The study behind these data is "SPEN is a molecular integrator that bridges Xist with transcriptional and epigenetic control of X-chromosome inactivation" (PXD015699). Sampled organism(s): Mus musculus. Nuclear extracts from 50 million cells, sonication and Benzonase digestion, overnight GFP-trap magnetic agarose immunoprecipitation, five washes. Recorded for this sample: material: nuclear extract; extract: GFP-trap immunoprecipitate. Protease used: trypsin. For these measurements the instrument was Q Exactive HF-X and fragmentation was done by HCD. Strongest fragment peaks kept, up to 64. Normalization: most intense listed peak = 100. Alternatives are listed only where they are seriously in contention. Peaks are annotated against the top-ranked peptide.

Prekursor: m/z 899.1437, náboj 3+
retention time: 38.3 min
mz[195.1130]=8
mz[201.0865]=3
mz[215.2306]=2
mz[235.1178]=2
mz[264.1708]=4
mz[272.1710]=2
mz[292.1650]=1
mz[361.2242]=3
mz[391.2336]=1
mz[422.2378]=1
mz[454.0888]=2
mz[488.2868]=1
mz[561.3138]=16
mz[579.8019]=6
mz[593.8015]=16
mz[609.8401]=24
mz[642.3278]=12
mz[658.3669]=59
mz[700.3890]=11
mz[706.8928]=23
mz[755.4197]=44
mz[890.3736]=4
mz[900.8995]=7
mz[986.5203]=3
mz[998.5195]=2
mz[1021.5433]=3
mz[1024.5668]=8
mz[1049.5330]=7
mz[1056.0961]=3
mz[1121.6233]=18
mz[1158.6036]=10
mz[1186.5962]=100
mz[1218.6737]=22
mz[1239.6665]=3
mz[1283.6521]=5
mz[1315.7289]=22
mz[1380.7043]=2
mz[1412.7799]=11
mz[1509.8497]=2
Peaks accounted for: {"272.1710": "y2 +PR", "700.3890": "y6", "1024.5668": "y9 +PVQ", "1121.6233": "y10 +P", "561.3138": "y10^2+", "1218.6737": "y11 +P", "609.8401": "y11^2+", "1315.7289": "y12 +P", "658.3669": "y12^2+", "1412.7799": "y13 +P", "706.8928": "y13^2+", "755.4197": "y14^2+ +P", "201.0865": "b2 +AE", "1049.5330": "b10", "1186.5962": "b11 +H", "593.8015": "b11^2+", "1283.6521": "b12 +P", "642.3278": "b12^2+", "1380.7043": "b13 +P", "998.5195": "b19^2+", "1239.6665": "y23-NH3^2+", "1021.5433": "a10", "1158.6036": "a11", "195.1130": "int. PP", "235.1178": "int. HP", "292.1650": "int. PPP", "391.2336": "int. PPPV", "422.2378": "int. PPVQ", "488.2868": "int. PPPPV"}
Ranking:
* AEEQGAPRPLHPPPPPPVQPPPHPR (prob. 90%)
Modified residues: none
Theoretical neutral mass: 2694.4143 Da
Precursor error: -1.9 ppm
Matched intensity: 92%
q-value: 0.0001
Protein: Apoptotic chromatin condensation inducer in the nucleus (Acin1, Q9JIX8)
Organism: Mus musculus
Measured neutral mass: 2694.409 Da
Order taken from the database: A1-E2, E3-L10, P17-Q19, P20-H23, P24-R25